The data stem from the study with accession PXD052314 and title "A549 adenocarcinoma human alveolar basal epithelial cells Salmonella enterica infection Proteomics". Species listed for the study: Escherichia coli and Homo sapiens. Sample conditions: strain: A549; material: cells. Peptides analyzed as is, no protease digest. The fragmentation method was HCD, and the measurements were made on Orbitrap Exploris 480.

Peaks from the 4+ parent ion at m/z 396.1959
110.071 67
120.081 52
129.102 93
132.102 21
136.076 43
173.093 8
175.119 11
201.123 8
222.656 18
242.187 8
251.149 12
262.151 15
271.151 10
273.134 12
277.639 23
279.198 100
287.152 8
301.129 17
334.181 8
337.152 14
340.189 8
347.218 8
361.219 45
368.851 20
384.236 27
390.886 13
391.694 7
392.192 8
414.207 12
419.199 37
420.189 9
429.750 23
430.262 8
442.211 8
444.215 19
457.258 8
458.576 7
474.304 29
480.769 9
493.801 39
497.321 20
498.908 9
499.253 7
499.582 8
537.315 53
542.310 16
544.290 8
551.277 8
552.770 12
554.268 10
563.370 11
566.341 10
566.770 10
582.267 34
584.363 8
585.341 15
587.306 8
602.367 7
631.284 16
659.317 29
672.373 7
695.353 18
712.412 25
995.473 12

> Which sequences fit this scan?
FRDYLHYHIKCS (prob. 99%)

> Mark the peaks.
110.071 (Imm-H), 120.081 (Imm-F), 136.076 (Imm-Y), 287.152 (b2-17), 337.152 (y3), 391.694 (p-18^4+), 419.199 (b3), 444.215 (y7^2+), 458.576 (b10^3+), 542.310 (internal YHIK), 566.770 (b8^2+), 582.267 (b4), 631.284 (y10-17^2+), 695.353 (b5), 995.473 (b7)